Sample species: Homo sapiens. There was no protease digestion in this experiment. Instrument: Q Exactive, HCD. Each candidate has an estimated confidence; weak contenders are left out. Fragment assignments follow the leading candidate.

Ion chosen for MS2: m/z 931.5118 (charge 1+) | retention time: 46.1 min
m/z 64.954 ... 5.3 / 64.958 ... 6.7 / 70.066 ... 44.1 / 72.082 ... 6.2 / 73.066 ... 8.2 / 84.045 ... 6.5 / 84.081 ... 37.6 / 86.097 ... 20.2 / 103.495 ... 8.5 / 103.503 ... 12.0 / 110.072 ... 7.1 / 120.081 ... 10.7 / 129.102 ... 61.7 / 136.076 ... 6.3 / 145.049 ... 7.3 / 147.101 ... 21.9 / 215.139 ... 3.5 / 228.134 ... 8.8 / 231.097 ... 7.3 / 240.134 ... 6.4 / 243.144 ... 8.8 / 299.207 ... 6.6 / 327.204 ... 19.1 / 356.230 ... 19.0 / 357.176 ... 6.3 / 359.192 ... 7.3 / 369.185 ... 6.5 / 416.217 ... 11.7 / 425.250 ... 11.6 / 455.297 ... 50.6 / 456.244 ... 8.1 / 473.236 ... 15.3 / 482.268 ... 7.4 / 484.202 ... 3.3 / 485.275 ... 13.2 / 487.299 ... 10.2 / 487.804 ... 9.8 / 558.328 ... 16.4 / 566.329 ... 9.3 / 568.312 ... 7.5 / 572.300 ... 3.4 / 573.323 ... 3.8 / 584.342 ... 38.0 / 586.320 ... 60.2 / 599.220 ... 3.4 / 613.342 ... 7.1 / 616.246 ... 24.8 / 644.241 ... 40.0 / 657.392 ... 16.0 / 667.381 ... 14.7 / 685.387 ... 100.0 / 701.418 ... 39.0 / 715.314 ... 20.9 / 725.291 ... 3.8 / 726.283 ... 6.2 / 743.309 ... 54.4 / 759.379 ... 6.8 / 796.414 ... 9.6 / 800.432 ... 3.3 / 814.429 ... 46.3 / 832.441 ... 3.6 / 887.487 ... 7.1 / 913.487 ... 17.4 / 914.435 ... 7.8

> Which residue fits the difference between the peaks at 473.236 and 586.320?
The match is leucine or isoleucine (L/I): gap 113.084, residue mass 113.084.

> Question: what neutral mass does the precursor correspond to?
930.505 Da, found by subtracting 1.00728 from the m/z and multiplying the difference by 1.

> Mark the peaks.
573.323 = y6; 701.418 = y7; 231.097 = b2; 359.192 = b3; 416.217 = b4; 473.236 = b5; 586.320 = b6; 685.387 = b7; 814.429 = b8; 568.312 = b6-H2O; 667.381 = b7-H2O; 796.414 = b8-H2O; 558.328 = a6; 657.392 = a7; 228.134 = int(GGL); 243.144 = int(KGG); 327.204 = int(GGLV); 356.230 = int(KGGL); 72.082 = immonium V; 84.045 = immonium E-H2O; 84.081 = immonium K-NH3; 86.097 = immonium L/I

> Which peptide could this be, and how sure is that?
1. TEKGGLVEV: 99%

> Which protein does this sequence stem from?
AT-rich interactive domain-containing protein 3A (ARID3A, Q99856), residues 280 to 288.

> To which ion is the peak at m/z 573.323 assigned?
m/z: 573.323 | Ion: y6 | Description: the last 6 residues (GGLVEV), charge 1+